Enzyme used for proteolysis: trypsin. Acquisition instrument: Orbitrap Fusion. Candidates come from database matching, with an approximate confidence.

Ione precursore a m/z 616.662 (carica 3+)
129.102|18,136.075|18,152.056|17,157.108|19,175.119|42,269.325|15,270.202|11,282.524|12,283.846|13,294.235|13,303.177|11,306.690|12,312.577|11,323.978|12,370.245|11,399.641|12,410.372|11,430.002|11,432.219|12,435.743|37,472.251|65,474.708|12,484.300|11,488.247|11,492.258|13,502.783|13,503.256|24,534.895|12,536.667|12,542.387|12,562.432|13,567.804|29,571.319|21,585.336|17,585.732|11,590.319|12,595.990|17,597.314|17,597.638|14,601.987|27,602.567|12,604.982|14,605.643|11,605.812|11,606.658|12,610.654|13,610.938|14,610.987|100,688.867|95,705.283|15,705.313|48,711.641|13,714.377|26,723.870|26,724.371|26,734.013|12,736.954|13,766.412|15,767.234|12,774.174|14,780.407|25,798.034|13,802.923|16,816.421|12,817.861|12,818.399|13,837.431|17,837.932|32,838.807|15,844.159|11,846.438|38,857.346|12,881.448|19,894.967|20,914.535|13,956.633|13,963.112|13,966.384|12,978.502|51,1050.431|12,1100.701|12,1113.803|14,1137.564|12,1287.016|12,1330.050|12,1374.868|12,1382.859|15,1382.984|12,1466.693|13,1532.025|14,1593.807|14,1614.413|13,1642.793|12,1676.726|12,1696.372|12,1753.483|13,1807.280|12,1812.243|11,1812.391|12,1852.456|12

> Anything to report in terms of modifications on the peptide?
No.

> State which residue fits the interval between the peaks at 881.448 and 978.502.
With a residue mass of 97.053, proline (P) matches the gap of 97.054.

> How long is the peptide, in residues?
15 residues.

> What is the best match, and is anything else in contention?
RSLDIERPTYTNLNR (0.99)

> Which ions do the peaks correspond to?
{"y1": 175.119, "y6": 780.407, "y7": 881.448, "y8": 978.502, "y9 2+": 567.804, "y11 2+": 688.867, "y13 2+": 802.923, "y14 2+": 846.438, "b4": 472.251, "b5": 585.336, "b6": 714.377, "b7 2+": 435.743, "b12 2+": 723.870, "b14 2+": 837.431, "y1-H2O": 157.108, "y7-H2O 2+": 432.219, "y14-NH3 2+": 837.932, "precursor-H2O 3+": 610.654, "precursor-NH3 3+": 610.987, "imm. Y": 136.075, "b12 2+ isotope": 724.371}

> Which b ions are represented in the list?
b4, b5, b6, b7, b12 and b14.

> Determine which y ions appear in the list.
y1, y6, y7, y8, y9, y11, y13 and y14.